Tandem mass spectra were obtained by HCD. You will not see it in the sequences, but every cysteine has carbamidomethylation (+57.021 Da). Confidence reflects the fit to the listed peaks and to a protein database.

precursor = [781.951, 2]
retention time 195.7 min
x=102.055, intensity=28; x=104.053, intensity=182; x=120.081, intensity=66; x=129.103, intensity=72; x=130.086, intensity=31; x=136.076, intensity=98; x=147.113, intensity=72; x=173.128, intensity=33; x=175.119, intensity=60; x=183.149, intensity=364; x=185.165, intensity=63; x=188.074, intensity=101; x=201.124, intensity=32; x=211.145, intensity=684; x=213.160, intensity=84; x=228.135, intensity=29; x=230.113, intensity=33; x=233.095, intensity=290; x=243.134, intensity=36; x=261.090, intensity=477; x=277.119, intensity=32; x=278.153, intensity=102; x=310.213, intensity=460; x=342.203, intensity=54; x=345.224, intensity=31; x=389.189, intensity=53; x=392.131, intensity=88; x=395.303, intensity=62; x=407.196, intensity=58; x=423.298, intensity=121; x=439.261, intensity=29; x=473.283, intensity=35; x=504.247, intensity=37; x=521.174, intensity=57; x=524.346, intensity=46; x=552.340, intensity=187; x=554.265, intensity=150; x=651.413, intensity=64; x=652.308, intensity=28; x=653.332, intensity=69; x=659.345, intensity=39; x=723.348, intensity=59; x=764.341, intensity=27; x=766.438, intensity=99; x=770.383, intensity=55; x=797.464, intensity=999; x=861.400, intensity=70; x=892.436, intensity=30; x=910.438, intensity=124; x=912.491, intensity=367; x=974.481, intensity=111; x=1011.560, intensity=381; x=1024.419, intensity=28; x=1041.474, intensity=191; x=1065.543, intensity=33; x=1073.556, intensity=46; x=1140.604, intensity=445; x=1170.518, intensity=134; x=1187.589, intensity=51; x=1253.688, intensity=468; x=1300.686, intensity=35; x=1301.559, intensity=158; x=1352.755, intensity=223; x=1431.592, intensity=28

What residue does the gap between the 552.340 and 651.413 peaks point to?
The interval measures 99.073 and matches valine (V), residue mass 99.068.

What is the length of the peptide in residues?
It has 14 residues.

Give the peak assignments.
y(1) = 175.119 | y(3) = 345.224 | y(4) = 473.283 | y(7) = 797.464 | y(8) = 912.491 | y(9) = 1011.560 | y(10) = 1140.604 | y(11) = 1253.688 | y(12) = 1352.755 | b(2) = 211.145 | b(3) = 310.213 | b(4) = 423.298 | b(5) = 552.340 | b(6) = 651.413 | b(7) = 766.438 | a(2) = 183.149 | a(4) = 395.303 | a(5) = 524.346 | int. LV-CO = 185.165 | int. LV = 213.160 | int. NI = 228.135 | int. LE = 243.134 | int. VLE = 342.203 | imm E = 102.055

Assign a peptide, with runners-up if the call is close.
PLVLEVDPNIQAVR, secure
Looks chimeric with: MEMEMEQVFEMK, charge 2, m/z 781.33; its peaks: y(1) = 147.113 | b(2) = 261.090 | y(2) = 278.153 | b(3) = 392.131 | y(3) = 407.196 | b(4) = 521.174 | y(4) = 554.265 | y(5) = 653.332 | y(7) = 910.438 | y(8) = 1041.474 | y(9) = 1170.518 | y(10) = 1301.559